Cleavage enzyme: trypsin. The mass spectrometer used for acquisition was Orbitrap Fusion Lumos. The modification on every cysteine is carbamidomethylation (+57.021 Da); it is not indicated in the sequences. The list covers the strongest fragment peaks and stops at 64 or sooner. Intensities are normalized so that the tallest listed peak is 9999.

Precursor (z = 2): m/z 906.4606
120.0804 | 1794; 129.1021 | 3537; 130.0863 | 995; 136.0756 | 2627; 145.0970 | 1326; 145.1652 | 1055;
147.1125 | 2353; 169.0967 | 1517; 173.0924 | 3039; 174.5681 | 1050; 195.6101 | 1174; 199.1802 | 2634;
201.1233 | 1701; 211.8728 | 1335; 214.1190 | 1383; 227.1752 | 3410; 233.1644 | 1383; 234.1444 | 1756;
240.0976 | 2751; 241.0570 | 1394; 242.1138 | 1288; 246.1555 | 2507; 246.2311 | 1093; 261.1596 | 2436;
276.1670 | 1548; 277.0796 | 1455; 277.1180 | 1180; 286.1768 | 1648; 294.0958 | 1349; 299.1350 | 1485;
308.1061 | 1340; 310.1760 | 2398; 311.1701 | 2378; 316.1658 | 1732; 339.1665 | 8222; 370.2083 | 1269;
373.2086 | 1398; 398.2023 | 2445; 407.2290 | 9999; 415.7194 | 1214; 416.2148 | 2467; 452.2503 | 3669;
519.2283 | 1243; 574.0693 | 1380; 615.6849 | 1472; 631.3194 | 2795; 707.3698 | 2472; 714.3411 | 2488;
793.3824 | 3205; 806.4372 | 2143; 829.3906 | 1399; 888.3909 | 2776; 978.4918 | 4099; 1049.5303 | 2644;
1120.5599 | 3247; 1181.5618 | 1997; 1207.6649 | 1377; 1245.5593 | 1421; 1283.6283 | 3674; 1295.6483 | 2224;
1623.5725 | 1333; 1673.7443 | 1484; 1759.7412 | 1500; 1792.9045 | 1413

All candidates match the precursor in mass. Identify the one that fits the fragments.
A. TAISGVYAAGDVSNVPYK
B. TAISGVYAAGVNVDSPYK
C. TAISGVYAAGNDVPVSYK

TAISGVYAAGDVSNVPYK, listed as A.

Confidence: 99%
Ion assignments:
- y(1)-H2O, 129.1021
- y(1)-NH3, 130.0863
- Y immonium, 136.0756
- a(2), 145.0970
- y(1), 147.1125
- b(2), 173.0924
- b(3), 286.1768
- y(2), 310.1760
- internal-NVP, 311.1701
- b(4), 373.2086
- internal-SNVP, 398.2023
- y(3), 407.2290
- y(6), 707.3698
- y(7), 806.4372
- y(9), 978.4918
- y(10), 1049.5303
- y(11), 1120.5599
- y(12), 1283.6283